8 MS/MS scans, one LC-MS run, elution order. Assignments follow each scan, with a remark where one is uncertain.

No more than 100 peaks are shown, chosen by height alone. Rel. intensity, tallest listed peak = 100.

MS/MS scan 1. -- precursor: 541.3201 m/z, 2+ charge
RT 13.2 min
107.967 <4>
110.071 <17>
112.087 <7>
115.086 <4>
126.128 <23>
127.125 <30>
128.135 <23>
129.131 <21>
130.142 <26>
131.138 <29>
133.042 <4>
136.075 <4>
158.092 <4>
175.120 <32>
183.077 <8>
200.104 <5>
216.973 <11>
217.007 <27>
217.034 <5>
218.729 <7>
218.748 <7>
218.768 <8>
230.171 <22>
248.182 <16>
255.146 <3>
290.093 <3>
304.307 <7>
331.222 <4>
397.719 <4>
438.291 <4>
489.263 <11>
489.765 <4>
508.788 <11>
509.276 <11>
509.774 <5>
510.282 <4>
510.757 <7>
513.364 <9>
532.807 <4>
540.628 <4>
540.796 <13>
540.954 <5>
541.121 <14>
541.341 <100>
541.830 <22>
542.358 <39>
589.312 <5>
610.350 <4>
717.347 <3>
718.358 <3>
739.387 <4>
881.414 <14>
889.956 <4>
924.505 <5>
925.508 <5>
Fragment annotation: none
Putative peptide: no reliable match
Observed mass: 1080.626 Da

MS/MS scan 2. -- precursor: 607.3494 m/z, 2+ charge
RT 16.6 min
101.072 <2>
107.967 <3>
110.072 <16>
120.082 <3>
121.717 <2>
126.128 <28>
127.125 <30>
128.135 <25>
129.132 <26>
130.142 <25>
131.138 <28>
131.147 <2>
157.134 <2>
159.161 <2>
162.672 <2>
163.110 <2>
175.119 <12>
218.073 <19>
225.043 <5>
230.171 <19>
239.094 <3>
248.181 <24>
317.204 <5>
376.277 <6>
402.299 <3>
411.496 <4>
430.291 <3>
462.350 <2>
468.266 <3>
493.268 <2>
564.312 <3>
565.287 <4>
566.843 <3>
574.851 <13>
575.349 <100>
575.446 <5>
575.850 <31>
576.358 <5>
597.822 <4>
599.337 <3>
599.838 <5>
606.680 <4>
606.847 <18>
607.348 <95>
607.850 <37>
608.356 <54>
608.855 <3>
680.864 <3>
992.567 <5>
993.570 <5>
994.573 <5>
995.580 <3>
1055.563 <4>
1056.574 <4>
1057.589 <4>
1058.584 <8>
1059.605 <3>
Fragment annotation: none
Putative peptide: no peptide assigned
Observed mass: 1212.684 Da

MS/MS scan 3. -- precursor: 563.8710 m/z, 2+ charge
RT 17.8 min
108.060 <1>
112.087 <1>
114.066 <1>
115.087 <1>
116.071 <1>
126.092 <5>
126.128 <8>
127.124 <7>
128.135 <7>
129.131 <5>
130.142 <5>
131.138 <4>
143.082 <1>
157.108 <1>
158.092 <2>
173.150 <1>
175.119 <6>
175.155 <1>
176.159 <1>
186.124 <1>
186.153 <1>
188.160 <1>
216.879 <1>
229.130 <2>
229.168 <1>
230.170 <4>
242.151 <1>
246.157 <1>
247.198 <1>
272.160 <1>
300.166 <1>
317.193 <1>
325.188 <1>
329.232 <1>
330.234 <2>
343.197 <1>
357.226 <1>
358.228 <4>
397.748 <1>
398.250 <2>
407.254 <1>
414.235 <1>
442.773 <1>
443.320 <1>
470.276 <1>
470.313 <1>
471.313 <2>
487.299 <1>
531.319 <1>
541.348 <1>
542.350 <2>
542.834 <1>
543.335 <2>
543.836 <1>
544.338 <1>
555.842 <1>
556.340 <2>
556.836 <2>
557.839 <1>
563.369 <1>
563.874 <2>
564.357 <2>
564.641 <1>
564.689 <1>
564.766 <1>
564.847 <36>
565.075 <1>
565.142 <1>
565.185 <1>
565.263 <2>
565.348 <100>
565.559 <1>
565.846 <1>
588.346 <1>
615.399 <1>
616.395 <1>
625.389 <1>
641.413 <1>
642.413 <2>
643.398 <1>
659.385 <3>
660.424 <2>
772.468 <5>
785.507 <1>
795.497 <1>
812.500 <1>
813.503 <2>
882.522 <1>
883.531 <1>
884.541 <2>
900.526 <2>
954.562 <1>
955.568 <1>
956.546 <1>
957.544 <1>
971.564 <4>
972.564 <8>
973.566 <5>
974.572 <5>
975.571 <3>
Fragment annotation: none
Putative peptide: none found
Observed mass: 1125.727 Da

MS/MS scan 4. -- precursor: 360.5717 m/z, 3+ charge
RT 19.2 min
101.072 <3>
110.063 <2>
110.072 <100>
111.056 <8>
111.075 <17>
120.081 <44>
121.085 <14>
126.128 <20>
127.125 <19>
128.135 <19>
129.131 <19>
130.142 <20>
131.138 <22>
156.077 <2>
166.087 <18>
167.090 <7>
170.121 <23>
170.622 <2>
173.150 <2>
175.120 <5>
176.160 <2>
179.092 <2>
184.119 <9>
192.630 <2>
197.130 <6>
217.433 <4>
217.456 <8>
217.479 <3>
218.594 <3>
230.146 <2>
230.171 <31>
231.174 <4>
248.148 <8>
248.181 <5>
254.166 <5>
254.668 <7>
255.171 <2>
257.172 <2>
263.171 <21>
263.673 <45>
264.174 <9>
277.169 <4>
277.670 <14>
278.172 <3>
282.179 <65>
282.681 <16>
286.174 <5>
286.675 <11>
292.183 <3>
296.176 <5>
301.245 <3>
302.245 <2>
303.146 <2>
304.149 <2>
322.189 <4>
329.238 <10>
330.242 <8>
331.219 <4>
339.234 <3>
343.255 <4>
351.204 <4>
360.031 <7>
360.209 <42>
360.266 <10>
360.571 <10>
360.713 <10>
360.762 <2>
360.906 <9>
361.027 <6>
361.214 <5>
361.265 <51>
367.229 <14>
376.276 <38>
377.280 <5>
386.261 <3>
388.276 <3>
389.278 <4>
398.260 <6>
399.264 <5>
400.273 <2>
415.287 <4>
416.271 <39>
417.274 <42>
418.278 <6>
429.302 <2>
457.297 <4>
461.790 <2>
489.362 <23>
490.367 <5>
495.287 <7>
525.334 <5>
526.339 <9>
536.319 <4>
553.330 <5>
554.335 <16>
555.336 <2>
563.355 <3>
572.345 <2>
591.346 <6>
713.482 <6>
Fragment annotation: none
Putative peptide: unknown
Observed mass: 1078.693 Da

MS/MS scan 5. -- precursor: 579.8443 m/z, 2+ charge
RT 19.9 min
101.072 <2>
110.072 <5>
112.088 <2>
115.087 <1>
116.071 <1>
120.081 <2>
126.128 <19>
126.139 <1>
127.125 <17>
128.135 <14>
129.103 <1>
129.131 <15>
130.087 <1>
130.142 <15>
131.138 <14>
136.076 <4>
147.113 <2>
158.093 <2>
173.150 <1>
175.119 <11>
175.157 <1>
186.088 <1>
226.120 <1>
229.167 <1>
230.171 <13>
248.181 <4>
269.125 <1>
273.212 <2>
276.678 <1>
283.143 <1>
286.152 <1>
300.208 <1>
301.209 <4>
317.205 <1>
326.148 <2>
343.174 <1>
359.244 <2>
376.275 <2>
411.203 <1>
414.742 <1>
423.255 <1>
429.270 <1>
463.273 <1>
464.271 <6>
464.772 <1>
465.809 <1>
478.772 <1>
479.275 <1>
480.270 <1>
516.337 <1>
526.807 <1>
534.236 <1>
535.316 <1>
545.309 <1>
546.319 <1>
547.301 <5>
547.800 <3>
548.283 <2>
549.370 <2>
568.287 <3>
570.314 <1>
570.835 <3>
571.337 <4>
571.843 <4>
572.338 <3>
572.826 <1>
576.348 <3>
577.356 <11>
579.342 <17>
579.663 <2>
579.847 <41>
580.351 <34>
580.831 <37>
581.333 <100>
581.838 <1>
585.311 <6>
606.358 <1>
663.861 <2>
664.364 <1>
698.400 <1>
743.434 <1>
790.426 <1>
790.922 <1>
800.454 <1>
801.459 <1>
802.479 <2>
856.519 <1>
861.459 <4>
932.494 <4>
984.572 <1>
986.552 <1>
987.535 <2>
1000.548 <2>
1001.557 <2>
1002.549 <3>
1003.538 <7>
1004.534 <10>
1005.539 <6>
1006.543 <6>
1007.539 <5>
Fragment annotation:
m/z 175.119: y1 +R
m/z 359.244: y3 +LA
m/z 545.309: y4 +W
m/z 317.205: b1 +[TMT6plex]-S
m/z 800.454: b5
m/z 984.572: b7 +LA
m/z 158.093: y1-NH3
m/z 570.835: prec-H2O++
m/z 571.337: prec-NH3++
m/z 579.847: prec++
m/z 112.088: immonium R-NH3
m/z 230.171: intact tag
m/z 126.128: tag reporter
m/z 127.125: tag reporter
m/z 128.135: tag reporter
m/z 129.131: tag reporter
m/z 130.142: tag reporter
m/z 131.138: tag reporter
m/z 571.843: prec-NH3++ 13C
m/z 580.351: prec++ 13C
m/z 801.459: b5 13C
Putative peptide: [TMT6plex]-SISPWLAR, probability 0.30
Observed mass: 1157.674 Da

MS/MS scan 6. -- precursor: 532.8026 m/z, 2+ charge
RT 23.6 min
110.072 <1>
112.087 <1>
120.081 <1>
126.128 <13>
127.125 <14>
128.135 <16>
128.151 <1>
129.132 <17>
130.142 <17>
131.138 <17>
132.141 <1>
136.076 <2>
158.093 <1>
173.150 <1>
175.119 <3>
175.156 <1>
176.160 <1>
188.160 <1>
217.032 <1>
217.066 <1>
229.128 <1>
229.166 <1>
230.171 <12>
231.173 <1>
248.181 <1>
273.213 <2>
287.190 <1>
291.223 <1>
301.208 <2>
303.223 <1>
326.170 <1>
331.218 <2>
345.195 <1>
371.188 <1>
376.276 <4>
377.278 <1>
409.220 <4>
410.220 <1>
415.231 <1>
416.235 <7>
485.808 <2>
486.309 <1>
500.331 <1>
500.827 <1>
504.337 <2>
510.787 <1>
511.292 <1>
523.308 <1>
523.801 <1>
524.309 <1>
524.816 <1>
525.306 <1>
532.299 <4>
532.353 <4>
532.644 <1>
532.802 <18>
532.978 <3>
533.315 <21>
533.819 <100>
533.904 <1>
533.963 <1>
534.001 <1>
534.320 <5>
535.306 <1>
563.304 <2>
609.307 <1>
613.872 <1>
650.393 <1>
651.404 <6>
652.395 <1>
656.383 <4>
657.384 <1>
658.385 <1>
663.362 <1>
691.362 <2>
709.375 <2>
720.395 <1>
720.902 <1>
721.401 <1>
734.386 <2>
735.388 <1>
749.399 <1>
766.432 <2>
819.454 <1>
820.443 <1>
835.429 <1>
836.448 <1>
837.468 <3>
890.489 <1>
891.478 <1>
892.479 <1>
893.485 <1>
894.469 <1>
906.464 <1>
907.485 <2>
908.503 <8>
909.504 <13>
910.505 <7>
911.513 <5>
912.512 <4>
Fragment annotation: none
Putative peptide: no confident match
Observed mass: 1063.591 Da

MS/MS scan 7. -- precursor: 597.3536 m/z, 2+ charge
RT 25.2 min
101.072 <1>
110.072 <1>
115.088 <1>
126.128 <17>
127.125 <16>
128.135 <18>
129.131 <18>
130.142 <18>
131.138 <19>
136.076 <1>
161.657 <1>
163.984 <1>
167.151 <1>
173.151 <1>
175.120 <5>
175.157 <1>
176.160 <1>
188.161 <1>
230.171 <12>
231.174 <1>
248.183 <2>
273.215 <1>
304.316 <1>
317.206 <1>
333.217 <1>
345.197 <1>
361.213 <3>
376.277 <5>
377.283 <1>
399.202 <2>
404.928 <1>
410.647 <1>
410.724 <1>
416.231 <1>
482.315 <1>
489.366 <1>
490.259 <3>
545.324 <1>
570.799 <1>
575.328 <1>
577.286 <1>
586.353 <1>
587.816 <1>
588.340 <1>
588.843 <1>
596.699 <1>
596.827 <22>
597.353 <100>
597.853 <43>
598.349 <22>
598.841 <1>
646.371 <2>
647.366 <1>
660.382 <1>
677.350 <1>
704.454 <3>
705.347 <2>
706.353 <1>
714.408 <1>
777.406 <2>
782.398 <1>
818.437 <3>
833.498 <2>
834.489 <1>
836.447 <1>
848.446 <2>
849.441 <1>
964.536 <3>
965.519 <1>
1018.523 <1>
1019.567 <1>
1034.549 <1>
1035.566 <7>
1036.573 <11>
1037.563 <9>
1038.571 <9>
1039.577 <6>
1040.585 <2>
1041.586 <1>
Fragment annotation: none
Putative peptide: unidentified
Observed mass: 1192.693 Da

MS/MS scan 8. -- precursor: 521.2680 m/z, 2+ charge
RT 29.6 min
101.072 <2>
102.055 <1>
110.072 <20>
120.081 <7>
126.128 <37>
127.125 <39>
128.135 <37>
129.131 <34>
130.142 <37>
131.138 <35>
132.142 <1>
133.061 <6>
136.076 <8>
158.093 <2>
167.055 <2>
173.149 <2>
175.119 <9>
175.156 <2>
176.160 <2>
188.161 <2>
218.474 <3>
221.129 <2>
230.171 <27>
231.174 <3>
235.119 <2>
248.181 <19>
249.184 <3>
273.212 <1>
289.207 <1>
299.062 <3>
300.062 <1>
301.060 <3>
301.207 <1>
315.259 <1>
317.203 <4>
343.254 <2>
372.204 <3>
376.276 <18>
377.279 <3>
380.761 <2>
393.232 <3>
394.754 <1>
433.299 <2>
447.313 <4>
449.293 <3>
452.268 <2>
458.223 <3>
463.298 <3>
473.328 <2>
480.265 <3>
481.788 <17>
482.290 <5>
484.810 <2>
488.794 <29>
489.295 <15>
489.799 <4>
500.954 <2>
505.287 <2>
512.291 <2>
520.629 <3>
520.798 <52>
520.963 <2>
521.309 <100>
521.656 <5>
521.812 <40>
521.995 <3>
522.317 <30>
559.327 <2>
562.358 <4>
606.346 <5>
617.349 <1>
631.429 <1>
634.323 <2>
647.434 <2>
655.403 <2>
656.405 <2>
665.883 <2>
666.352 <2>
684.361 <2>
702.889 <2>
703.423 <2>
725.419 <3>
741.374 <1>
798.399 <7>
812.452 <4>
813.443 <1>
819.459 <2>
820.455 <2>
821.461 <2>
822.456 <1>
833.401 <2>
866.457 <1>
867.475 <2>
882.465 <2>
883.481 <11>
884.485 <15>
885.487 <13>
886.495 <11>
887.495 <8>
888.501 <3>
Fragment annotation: none
Putative peptide: no confident match
Observed mass: 1040.521 Da

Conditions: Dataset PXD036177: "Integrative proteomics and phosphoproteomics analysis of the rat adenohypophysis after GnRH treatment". Sample species: Rattus norvegicus. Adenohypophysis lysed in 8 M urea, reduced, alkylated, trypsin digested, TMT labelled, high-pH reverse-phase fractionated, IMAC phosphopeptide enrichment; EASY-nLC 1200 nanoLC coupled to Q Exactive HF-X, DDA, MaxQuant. The sample: material: adenohypophysis; multiplexed conditions: negative control and GnRH (gonadorelin) treated. Protease: trypsin. The fragments were produced by HCD.